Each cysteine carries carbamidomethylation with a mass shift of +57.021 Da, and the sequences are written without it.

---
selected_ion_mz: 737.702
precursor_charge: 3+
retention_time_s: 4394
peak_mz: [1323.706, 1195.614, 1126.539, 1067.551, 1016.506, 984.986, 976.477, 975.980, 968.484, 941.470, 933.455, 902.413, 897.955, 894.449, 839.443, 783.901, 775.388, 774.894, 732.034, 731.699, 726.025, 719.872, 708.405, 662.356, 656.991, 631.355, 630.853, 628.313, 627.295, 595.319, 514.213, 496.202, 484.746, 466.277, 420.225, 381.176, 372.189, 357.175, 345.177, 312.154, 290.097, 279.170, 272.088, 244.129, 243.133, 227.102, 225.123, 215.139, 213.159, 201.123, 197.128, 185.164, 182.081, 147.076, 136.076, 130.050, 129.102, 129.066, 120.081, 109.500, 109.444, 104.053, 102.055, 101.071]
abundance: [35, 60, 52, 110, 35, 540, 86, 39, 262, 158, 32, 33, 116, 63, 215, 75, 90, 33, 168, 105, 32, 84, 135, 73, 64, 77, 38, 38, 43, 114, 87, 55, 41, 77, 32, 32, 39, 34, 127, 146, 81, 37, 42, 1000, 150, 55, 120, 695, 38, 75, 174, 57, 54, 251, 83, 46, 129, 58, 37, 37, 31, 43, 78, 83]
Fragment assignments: 182.081 y1, 466.277 y3, 595.319 y4, 708.405 y5, 839.443 y6, 420.225 y6(2+), 968.484 y7, 484.746 y7(2+), 1067.551 y8, 1195.614 y9, 1323.706 y10, 662.356 y10(2+), 719.872 y11(2+), 783.901 y12(2+), 897.955 y14(2+), 941.470 y15(2+), 984.986 y16(2+), 656.991 y16(3+), 243.133 b2, 147.076 y2-NH3(2+), 774.894 y12-H2O(2+), 775.388 y12-NH3(2+), 975.980 y16-H2O(2+), 976.477 y16-NH3(2+), 225.123 b2-H2O, 312.154 b3-H2O, 514.213 b5-H2O, 627.295 b6-H2O, 1126.539 b10-H2O, 102.055 a1, 215.139 a2, 731.699 p-H2O(3+), 732.034 p-NH3(3+), 201.123 internal LS, 244.129 internal DK, 272.088 internal SSD-H2O, 290.097 internal SSD, 357.175 internal DLQ, 372.189 internal QDK, 101.071 Q immonium, 104.053 M immonium, 136.076 Y immonium
Candidate: ELSSDLQDKQVEMLERKY (99%)
Modifications: none
Elemental formula: C94H155N25O34S
Theoretical neutral mass: 2210.0889 Da
Explained intensity: 82%
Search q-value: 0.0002
Protein's organism: Homo sapiens

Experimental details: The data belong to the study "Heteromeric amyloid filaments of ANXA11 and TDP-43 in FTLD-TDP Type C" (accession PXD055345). organism=Homo sapiens. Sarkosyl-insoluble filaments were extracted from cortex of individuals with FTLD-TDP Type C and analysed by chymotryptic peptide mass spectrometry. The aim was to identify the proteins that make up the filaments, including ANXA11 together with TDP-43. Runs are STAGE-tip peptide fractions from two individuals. Conditions of this sample: material: prefrontal cortex, sarkosyl-insoluble filament extract; clinical group: FTLD-TDP type C; extract: sarkosyl-insoluble, chymotrypsin digest; fraction: 2. The peptides result from digestion with chymotrypsin. Fragmentation by HCD; spectra measured on Q Exactive Plus.